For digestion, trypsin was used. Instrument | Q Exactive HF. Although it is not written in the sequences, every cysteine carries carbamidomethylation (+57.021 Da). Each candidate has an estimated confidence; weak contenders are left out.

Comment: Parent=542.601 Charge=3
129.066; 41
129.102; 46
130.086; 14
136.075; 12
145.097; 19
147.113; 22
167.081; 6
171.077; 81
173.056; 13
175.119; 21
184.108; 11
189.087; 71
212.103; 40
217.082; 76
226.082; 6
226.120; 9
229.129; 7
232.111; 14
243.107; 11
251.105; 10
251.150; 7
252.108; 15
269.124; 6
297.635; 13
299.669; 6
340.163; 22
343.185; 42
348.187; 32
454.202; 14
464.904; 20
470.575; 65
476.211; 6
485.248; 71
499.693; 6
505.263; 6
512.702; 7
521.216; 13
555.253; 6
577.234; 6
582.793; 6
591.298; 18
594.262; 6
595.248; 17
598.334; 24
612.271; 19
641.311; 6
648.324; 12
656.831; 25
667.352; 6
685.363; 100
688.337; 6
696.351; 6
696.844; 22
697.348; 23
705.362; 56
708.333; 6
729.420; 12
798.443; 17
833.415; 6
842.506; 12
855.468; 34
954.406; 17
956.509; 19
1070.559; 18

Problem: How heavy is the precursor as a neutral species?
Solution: Evaluating 3 × (m/z − 1.00728) gives 1624.781 Da.

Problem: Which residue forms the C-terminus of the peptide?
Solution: Lysine (K)

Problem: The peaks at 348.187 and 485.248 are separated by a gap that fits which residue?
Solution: The residue mass of histidine (H) is 137.059, which matches the gap of 137.061.

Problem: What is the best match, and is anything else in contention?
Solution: TDPNQNTGISIHNSK [very high, 99%]

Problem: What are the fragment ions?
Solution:
- 147.11: y1
- 348.19: y3
- 485.25: y4
- 598.33: y5
- 299.67: y5++
- 685.36: y6
- 343.19: y6++
- 798.44: y7
- 855.47: y8
- 956.51: y9
- 1070.56: y10
- 656.83: y12++
- 705.36: y13++
- 470.58: y13+++
- 217.08: b2
- 129.10: y1-H2O
- 130.09: y1-NH3
- 667.35: y6-H2O
- 591.30: y11-NH3++
- 648.32: y12-NH3++
- 696.35: y13-H2O++
- 696.84: y13-NH3++
- 189.09: a2
- 184.11: PN-CO internal
- 212.10: PN internal
- 243.11: NQ internal
- 251.15: IH internal
- 252.11: HN internal
- 340.16: PNQ internal
- 454.20: PNQN internal
- 555.25: PNQNT internal
- 612.27: PNQNTG internal
- 697.35: y13-NH3++ isotope